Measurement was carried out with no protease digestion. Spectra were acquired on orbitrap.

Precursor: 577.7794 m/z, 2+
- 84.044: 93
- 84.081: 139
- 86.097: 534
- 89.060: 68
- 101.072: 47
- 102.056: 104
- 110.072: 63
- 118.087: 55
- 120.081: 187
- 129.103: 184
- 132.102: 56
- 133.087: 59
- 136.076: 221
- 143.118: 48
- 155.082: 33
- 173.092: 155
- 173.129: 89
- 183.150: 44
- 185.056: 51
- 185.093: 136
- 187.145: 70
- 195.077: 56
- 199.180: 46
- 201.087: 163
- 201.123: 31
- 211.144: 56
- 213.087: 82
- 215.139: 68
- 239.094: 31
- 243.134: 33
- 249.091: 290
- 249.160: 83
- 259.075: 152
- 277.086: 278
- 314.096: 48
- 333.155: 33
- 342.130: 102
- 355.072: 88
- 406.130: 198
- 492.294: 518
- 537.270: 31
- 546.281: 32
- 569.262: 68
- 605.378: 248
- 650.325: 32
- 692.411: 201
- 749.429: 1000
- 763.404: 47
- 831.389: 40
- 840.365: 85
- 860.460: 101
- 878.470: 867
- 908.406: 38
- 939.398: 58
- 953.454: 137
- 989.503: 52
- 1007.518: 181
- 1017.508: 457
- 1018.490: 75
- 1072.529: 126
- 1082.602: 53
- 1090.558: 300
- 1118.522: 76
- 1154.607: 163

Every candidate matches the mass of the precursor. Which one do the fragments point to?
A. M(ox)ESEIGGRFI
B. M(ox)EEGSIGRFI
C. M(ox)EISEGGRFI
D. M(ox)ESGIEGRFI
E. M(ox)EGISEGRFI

B; M(ox)EEGSIGRFI. Looking at matched b and y ions, we get 5 for A, 9 for B, 5 for C, 5 for D and 5 for E.

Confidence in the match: 99%
Annotation:
84.044	immonium E-H2O
86.097	immonium L/I
102.056	immonium E
120.081	immonium F
132.102	y1
173.129	internal SI-CO
201.123	internal SI
213.087	b2-CH4SO
249.091	a2
259.075	b2-H2O
277.086	b2
342.130	b3-CH4SO
406.130	b3
492.294	y4
569.262	precursor-NH3²⁺
605.378	y5
692.411	y6
749.429	y7
860.460	y8-H2O
878.470	y8
989.503	y9-H2O
1007.518	y9